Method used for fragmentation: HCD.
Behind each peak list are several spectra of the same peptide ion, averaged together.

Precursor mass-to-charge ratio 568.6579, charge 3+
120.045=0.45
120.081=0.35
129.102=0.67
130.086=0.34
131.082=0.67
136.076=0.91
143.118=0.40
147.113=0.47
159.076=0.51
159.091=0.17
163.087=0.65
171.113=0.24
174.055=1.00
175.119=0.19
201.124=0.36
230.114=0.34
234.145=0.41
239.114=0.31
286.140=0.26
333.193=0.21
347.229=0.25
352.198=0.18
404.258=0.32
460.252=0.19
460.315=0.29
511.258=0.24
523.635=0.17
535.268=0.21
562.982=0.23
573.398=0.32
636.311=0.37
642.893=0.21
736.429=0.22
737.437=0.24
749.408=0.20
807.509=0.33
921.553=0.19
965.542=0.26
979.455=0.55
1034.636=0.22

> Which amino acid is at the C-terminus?
Residue: lysine (K).

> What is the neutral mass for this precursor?
1702.952 Da, the result of (m/z minus 1.00728) times 3.

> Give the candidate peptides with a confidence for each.
W[+3.9949]QTHLINPHIILSK (0.99)

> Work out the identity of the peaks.
m/z 129.102: y1-H2O+
m/z 130.086: y1-NH3+
m/z 147.113: y1+
m/z 159.091: imm. W
m/z 163.087: a1+
m/z 234.145: y2+
m/z 347.229: y3+
m/z 352.198: internal THL
m/z 404.258: y7++
m/z 460.315: y4+
m/z 562.982: precursor-NH3+++
m/z 573.398: y5+
m/z 642.893: y11++
m/z 807.509: y7+
m/z 921.553: y8+
m/z 1034.636: y9+

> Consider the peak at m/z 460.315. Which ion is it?
The m/z 460.315 peak is y4+, meaning the last 4 residues (ILSK), charge 1+.

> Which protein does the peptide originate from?
Ribosome-associated inhibitor A (raiA, P0AD49), residues 30 to 43.

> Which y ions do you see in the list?
y1, y2, y3, y4, y5, y7, y8, y9 and y11.